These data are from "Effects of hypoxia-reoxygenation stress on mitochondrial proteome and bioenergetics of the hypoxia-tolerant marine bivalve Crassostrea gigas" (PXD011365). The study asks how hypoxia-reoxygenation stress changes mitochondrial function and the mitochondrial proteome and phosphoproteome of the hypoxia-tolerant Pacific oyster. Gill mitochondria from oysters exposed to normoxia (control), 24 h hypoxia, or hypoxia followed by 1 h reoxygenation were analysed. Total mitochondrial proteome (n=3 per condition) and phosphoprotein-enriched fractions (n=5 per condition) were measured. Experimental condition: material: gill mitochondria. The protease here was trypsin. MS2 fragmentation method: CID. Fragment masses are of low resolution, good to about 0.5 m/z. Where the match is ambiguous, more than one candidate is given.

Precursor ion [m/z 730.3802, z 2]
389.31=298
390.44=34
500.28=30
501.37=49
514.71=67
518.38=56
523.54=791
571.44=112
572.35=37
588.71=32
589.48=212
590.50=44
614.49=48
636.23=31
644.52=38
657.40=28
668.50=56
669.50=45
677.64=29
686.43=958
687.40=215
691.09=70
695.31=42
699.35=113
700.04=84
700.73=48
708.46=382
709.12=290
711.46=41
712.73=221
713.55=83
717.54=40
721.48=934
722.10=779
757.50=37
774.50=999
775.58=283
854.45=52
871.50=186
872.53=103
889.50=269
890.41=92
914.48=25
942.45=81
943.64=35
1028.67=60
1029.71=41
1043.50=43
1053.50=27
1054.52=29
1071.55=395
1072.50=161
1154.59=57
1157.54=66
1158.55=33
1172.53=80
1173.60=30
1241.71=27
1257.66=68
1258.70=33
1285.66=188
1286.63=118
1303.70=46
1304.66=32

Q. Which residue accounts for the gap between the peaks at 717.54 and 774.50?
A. The difference is 56.96, which corresponds to glycine (G), residue mass 57.02.

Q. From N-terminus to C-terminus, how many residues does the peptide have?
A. 13 amino acid residues.

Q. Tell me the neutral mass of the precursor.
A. Neutral mass: 1458.746 Da; formula: (m/z − 1.00728) × 2.

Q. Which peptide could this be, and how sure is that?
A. ATIERDGQAETLR
ID confidence: very strong
Alternatives: none close

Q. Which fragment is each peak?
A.
m/z 389.31: y3
m/z 390.44: y3 13C
m/z 500.28: y4-H2O
m/z 501.37: y4-NH3
m/z 518.38: y4
m/z 523.54: y9 2+
m/z 571.44: b5
m/z 589.48: y5
m/z 590.50: y5 13C
m/z 644.52: y11 2+
m/z 668.50: b6-H2O
m/z 686.43: b6
m/z 687.40: b6 13C
m/z 699.35: y6-H2O
m/z 717.54: y6
m/z 721.48: precursor-H2O 2+
m/z 757.50: y7-NH3
m/z 774.50: y7
m/z 775.58: y7 13C
m/z 854.45: b8-NH3
m/z 871.50: b8
m/z 872.53: b8 13C
m/z 889.50: y8
m/z 890.41: y8 13C
m/z 942.45: b9
m/z 943.64: b9 13C
m/z 1028.67: y9-NH3
m/z 1029.71: y9-NH3 13C
m/z 1053.50: b10-H2O
m/z 1054.52: b10-NH3
m/z 1071.55: b10
m/z 1072.50: b10 13C
m/z 1154.59: b11-H2O
m/z 1157.54: y10-NH3
m/z 1158.55: y10-NH3 13C
m/z 1172.53: b11
m/z 1173.60: b11 13C
m/z 1257.66: a12
m/z 1285.66: b12
m/z 1286.63: b12 13C